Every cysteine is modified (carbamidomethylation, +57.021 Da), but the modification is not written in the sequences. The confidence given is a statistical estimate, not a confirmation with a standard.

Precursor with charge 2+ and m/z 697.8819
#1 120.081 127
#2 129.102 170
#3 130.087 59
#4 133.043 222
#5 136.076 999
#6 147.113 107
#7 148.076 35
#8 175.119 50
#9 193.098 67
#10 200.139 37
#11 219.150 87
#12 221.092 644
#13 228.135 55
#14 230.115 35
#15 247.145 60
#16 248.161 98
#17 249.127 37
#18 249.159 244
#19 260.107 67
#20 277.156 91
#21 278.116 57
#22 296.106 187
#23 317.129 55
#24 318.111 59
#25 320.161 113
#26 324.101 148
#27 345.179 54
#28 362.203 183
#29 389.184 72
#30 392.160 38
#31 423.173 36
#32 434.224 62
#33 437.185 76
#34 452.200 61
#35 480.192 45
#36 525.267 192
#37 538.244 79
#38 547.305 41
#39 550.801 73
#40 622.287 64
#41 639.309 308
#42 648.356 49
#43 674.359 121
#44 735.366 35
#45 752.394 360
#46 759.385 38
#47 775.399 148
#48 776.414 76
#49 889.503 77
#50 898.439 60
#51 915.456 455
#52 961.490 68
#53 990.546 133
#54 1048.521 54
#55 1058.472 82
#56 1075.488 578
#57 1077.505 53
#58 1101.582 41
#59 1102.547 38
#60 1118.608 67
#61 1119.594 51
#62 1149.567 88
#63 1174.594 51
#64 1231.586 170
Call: YLQTLQTISAEK (0.99)
Modified residues: none | Molecular formula: C62H103N15O21 | Precursor mass error: +2.8 ppm | Explained intensity: 29% | Precursor neutral mass: 1393.749 Da
Assignments: {"136.076": "Y immonium", "249.159": "a2", "129.102": "y1-H2O", "990.546": "y9", "147.113": "y1", "277.156": "b2", "889.503": "y8", "776.414": "y7", "550.801": "y10-H2O++", "1118.608": "y10", "434.224": "y4", "130.087": "y1-NH3", "1119.594": "b10", "648.356": "y6", "1101.582": "b10-H2O", "547.305": "y5", "759.385": "y7-NH3"}

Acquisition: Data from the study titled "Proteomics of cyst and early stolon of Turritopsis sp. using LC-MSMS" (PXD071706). Cysts and early stolons lysed, reduced/alkylated, proteolytically digested and cleaned up; label-free LC-MS/MS on an Orbitrap instrument; data processed in Proteome Discoverer. Conditions of this sample: organism: Turritopsis sp; material: cyst; treatment: mechanical injury. Proteins were cut into peptides with trypsin. Mass spectrometer: LTQ Orbitrap. Fragmentation method: HCD.